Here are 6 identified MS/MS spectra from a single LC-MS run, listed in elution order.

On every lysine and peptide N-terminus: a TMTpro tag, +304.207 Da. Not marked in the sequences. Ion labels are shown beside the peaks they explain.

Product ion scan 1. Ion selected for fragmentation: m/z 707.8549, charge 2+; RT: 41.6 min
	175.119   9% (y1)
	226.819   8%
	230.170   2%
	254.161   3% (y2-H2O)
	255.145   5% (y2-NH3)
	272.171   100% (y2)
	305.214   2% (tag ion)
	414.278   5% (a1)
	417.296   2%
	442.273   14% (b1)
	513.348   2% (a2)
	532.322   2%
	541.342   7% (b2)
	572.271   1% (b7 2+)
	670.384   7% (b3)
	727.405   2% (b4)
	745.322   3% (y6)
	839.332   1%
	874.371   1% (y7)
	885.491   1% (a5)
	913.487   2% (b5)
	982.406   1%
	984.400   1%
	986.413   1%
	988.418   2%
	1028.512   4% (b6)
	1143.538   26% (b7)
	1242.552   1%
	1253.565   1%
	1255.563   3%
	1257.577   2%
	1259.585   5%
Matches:
1. HVEGWDDPR | 99%
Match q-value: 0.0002
Neutral mass: 1413.695 Da
Order not fixed by the main ion series: none

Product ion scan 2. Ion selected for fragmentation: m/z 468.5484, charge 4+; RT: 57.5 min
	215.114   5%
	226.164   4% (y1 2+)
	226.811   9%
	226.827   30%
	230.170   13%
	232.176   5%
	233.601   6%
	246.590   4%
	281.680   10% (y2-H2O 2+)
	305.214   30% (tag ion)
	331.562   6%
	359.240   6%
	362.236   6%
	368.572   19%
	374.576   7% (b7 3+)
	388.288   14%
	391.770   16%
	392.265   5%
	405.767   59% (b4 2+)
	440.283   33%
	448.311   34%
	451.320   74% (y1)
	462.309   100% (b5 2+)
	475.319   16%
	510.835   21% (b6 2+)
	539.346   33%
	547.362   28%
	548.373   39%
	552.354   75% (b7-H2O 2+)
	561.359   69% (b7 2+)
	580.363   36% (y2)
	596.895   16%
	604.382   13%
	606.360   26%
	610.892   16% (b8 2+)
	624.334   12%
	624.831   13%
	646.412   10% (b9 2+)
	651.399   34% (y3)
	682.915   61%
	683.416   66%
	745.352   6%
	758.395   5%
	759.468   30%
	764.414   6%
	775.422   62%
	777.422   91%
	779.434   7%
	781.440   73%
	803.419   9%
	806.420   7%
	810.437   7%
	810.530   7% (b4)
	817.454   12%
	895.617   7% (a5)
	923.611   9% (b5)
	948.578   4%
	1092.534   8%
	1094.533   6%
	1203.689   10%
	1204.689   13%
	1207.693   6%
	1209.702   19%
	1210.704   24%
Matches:
1. RVLHLPTVAEK | 99%
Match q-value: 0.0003
Neutral mass: 1870.164 Da
Order not fixed by the main ion series: R1-H4

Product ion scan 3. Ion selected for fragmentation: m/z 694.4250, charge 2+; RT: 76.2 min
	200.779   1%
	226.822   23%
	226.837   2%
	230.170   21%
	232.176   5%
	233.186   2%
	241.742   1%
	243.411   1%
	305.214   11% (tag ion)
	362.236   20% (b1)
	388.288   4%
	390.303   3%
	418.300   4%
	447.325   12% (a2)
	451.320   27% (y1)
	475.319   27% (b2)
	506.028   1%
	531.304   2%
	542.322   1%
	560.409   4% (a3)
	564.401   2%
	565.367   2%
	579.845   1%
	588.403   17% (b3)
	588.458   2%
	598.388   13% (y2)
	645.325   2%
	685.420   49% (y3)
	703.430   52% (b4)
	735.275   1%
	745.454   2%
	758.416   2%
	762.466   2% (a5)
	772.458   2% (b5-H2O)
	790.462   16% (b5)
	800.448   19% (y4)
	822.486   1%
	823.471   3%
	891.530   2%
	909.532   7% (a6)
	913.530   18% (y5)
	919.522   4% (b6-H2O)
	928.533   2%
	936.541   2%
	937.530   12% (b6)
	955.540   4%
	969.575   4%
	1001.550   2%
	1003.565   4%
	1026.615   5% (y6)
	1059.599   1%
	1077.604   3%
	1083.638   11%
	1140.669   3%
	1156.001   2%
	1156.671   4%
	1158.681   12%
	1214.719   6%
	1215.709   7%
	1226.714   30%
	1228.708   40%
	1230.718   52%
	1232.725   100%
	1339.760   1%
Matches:
1. GILDSFK | 99%
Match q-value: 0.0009
Neutral mass: 1386.835 Da
Order not fixed by the main ion series: none

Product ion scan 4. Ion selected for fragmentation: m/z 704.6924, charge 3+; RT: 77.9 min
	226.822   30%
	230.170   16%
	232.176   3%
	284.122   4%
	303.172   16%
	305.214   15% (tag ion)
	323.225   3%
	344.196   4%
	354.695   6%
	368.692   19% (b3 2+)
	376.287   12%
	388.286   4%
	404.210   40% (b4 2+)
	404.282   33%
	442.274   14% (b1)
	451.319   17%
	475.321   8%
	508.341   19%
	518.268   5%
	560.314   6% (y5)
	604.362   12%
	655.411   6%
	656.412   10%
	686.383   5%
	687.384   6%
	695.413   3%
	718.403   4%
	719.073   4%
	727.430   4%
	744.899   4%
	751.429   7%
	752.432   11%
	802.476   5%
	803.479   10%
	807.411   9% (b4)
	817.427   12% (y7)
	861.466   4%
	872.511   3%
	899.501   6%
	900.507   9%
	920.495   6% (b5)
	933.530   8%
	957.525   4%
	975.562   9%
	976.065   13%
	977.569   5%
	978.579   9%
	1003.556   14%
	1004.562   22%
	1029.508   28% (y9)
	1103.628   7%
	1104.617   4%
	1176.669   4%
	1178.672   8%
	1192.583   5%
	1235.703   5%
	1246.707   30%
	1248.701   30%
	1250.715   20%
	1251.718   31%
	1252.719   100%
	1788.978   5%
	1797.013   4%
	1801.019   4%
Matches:
1. HYMALYPDAWLSGQR | 99%
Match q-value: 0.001
Neutral mass: 2111.055 Da
Order not fixed by the main ion series: Y2-M3, P7-D8, A9-W10, L11-R15
Likely also present: VAEFFGK, charge 2, m/z 703.42; its peaks: y1 451.32, b2 475.32, y2 508.34, b3 604.36, y3 655.41, b4 751.43, y4 802.48

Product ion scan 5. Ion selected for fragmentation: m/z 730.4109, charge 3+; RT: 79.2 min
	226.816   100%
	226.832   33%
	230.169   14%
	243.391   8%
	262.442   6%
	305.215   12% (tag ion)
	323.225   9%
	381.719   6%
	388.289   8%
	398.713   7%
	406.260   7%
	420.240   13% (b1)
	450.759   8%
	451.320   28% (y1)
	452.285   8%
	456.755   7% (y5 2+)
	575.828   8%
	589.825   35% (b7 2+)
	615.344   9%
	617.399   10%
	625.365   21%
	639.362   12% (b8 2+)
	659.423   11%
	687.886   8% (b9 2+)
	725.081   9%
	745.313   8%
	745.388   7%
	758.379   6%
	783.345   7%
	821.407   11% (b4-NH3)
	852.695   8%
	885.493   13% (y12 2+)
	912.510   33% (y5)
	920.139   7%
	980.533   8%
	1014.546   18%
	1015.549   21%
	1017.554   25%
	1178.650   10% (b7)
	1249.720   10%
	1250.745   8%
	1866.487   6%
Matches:
1. DFRDLLNVPSNYK | 90%
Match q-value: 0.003
Neutral mass: 2188.211 Da
Order not fixed by the main ion series: F2-N7, S10-Y12

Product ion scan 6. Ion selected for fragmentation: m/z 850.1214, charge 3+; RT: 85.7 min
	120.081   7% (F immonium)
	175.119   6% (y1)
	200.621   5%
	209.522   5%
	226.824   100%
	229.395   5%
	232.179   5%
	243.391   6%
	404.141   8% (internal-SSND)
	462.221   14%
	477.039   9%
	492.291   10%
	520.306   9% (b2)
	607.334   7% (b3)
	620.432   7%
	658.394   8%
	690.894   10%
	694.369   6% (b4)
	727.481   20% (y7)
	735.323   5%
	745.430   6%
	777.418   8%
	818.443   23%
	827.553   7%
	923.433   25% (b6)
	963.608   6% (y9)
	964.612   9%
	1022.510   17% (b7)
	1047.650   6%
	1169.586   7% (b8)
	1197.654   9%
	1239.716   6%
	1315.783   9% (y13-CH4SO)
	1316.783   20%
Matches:
1. SQSSNDVFPTAM(+15.99)HVAALLALR | 90%
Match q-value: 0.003
Neutral mass: 2547.342 Da
Order not fixed by the main ion series: S1-Q2, N5-D6, P9-M12, H13-V14, A15-L20

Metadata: Enzymatic digestion was performed using trypsin. Acquired on Orbitrap Fusion Lumos.